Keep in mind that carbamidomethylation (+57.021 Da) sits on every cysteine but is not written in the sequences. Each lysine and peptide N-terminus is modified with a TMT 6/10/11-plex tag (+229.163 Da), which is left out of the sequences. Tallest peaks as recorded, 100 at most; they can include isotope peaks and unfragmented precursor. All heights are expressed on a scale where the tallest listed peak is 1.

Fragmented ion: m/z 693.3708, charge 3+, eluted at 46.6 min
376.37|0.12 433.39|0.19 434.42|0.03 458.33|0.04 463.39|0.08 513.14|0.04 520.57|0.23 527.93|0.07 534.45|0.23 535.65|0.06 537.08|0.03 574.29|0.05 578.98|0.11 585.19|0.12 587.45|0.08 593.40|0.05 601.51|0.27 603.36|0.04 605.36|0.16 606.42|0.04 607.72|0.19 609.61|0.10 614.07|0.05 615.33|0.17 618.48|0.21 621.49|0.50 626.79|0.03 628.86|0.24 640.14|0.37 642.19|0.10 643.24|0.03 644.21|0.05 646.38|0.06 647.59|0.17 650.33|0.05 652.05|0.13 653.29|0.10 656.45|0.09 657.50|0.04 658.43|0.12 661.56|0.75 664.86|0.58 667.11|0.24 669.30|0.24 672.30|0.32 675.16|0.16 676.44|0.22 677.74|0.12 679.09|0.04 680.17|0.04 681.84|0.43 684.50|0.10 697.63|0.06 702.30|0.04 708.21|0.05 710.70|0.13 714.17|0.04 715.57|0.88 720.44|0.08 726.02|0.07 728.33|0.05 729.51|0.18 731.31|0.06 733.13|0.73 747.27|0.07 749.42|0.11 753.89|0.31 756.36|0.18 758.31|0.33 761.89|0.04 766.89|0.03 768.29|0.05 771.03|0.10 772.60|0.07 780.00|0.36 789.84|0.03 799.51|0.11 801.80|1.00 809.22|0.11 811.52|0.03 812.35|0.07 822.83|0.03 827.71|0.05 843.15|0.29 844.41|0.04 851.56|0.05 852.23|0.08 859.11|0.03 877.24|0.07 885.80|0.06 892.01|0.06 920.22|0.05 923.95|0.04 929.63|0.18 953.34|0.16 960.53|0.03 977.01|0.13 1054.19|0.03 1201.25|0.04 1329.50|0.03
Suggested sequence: DSPVQSPNFQQTGSK (99%)
Chemical formula: C84[13C]8H146N22[15N]2O30
Theoretical neutral mass: 2077.0846 Da
Precursor error: +2.9 ppm
Matched intensity: 21%
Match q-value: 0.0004
Precursor neutral mass: 2077.091 Da
Order taken from the database: D1-V4, P7-N8
Marked peaks: y1 at 376.37; y2 at 463.39; y3 at 520.57; y4 at 621.49; y5 at 749.42; y9(2+) at 618.48; y11(2+) at 726.02; b5 at 756.36; b8(2+) at 527.93; b9(2+) at 601.51; b11(2+) at 729.51; b12(2+) at 780.00; y9-H2O(2+) at 609.61; b10-H2O(2+) at 656.45; b11-H2O(2+) at 720.44; b12-H2O(2+) at 771.03; b13-H2O(2+) at 799.51; b14-H2O(2+) at 843.15

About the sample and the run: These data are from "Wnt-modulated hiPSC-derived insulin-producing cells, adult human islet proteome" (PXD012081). The sample analysed here came from Homo sapiens. The enzyme used for digestion was trypsin. Note that the data were acquired on Orbitrap Fusion with CID fragmentation. Fragment tolerance: 0.5 m/z.